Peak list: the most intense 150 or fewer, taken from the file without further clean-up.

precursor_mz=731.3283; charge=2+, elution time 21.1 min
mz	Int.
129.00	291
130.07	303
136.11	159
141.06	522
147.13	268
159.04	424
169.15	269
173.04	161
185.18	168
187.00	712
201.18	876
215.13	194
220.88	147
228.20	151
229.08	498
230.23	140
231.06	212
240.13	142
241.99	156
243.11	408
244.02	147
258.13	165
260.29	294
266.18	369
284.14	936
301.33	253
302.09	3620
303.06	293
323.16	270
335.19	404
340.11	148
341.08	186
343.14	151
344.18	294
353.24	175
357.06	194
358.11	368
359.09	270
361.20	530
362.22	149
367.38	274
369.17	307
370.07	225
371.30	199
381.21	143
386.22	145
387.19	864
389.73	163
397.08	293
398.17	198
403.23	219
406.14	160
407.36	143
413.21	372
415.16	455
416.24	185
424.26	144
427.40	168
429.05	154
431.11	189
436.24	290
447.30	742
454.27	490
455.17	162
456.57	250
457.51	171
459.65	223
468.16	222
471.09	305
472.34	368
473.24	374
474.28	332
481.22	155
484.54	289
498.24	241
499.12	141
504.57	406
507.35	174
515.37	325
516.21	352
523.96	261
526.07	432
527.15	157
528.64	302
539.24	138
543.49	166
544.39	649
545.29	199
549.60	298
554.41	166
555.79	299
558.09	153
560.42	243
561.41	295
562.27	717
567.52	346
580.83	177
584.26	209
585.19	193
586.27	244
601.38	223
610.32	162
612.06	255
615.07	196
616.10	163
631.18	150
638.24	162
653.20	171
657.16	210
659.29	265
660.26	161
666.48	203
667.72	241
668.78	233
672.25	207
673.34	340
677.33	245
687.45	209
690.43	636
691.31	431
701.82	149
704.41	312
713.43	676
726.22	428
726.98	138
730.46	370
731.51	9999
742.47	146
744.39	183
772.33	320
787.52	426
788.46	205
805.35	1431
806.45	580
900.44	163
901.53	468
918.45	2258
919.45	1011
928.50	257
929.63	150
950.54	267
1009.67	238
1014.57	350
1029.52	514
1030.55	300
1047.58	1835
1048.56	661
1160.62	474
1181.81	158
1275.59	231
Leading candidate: ADDLELDQDYHK, high, 99%
Modified residues: none; Intensity explained: 35%; Cleavages seen: 9 of 11; Organism: Ruminiclostridium cellulolyticum; Order not shown by the fragments: A1-D2, Y10-H11
Ions assigned:
302.09: b3
918.45: y7
1047.58: y8
805.35: y6
919.45: y7+i
284.14: y2 or b3-H2O
387.19: a4
447.30: y3
562.27: y4
187.00: b2
1048.56: y8+i
544.39: b5
690.43: y5
806.45: y6+i
1029.52: y8-H2O
1160.62: y9
415.16: b4
159.04: a2
266.18: y2-H2O
516.21: a5
673.34: y5-NH3
772.33: b7
130.07: y1-NH3
397.08: b4-H2O
169.15: b2-H2O
147.13: y1
1275.59: y10
136.11: imm(Y)

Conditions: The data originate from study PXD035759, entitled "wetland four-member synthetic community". A four-species synthetic wetland community (cellulolytic fermenter, sulfate reducer, hydrogenotrophic and acetoclastic methanogens) was grown on cellulose for 7 days, with or without daily sulfate addition, to study cross-feeding and the response to sulfate intrusion. Recorded for this sample: organism: Ruminiclostridium cellulolyticum + Desulfovibrio vulgaris + Methanospirillum hungatei + Methanosaeta concilii; strain: H10 + Hildenborough + JF-1 + GP6; material: cells (quad-culture cell pellet); medium: modified VM medium with 10 g/L cellulose. The peptides come from proteins digested with trypsin. Acquisition: HCD on LTQ Orbitrap Elite. Fragment tolerance: 0.5 m/z.